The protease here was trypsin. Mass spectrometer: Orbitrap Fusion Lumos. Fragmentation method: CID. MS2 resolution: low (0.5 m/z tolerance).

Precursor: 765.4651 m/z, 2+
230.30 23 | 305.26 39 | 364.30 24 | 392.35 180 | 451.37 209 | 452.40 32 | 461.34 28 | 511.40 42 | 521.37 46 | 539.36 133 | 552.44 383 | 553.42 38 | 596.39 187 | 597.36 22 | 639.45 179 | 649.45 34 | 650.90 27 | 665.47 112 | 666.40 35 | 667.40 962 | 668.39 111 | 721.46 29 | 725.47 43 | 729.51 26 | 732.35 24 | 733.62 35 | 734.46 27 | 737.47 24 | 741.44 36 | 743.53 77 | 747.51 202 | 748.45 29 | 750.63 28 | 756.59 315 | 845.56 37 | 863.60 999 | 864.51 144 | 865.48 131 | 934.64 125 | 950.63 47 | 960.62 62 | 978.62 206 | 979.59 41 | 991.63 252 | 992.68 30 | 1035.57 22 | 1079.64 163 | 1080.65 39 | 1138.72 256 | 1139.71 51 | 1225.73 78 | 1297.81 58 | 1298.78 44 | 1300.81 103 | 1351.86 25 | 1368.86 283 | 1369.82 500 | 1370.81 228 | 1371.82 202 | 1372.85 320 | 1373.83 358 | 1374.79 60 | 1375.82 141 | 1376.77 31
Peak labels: y1 = 451.37; y2 = 552.44; y3 = 665.47; y5 = 863.60; y6 = 934.64; y7 = 991.63; y8 = 1138.72; b1 = 392.35; b2 = 539.36; b3 = 596.39; b4 = 667.40; b7 = 978.62; b8 = 1079.64; y5-H2O = 845.56; b2-H2O = 521.37; b4-H2O = 649.45; b7-H2O = 960.62; a1 = 364.30; a2 = 511.40; a4 = 639.45; a7 = 950.63; parent-H2O++ = 756.59; y1 isotope = 452.40; y2 isotope = 553.42; b3 isotope = 597.36; y3 isotope = 666.40; b4 isotope = 668.39; y5 isotope = 864.51; b7 isotope = 979.59; y7 isotope = 992.68; b8 isotope = 1080.65; y8 isotope = 1139.71
Sequence: (+304.21)-SFGAPTITK(+304.21), probability 99%
Modifications: a TMTpro tag on the N-terminus and a TMTpro tag on K9
Chemical formula: C58[13C]14H118N12[15N]4O19
Theoretical neutral mass: 1528.9110 Da
Share of listed intensity explained: 63%
Order taken from the database: P5-T6